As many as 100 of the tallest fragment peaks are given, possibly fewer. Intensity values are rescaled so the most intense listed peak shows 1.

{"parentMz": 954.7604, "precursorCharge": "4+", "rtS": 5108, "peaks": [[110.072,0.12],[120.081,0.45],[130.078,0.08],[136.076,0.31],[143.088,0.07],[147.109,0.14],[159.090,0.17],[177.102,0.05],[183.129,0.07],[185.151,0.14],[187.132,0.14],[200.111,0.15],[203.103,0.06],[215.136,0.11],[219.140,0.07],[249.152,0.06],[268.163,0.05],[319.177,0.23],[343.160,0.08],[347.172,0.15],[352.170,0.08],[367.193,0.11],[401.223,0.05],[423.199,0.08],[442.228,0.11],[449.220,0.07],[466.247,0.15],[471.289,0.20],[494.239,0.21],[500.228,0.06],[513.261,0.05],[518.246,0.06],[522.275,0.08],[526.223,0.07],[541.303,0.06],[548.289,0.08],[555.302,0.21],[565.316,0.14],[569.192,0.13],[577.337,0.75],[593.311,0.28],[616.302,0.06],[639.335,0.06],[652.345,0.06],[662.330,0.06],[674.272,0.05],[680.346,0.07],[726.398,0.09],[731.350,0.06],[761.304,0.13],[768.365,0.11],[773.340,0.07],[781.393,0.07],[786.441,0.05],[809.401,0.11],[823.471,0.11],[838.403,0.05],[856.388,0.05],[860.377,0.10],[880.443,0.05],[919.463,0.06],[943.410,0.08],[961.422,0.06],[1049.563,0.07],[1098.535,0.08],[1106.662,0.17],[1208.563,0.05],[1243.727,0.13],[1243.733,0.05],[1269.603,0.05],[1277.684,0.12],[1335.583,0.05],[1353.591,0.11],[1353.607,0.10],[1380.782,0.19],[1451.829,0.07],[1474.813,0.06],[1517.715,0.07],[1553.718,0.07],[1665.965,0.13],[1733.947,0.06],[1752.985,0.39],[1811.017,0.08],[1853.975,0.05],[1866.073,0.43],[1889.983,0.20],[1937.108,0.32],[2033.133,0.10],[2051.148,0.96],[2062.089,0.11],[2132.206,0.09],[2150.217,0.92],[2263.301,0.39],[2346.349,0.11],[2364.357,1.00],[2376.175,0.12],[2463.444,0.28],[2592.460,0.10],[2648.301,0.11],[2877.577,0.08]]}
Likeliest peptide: AAGFFVSTGTGGGNEVTIVNALSTLAHHGIIFVPLGYK - 99%
Error: +2.1 ppm
Share of listed intensity explained: 64%
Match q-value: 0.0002
Observed mass: 3815.012 Da
Marked peaks:
110.072: imm. H
120.081: imm. F
136.076: imm. Y
319.177: a4
343.160: int NEV
347.172: b4
367.193: y3
466.247: a5
494.239: b5
565.316: a6
577.337: y5
593.311: b6
652.345: a7
662.330: b7-H2O
680.346: b7
781.393: b8
823.471: y7
838.403: b9
1106.662: y10
1243.727: y11
1335.583: b15-H2O
1353.607: b15
1380.782: y12
1451.829: y13
1553.718: b17
1665.965: y15
1752.985: y16
1866.073: y17
1937.108: y18
2033.133: y19-H2O
2051.148: y19
2132.206: y20-H2O
2150.217: y20
2263.301: y21
2346.349: y22-H2O
2364.357: y22
2463.444: y23
2592.460: y24
2877.577: y28

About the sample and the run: For digestion, trypsin was used.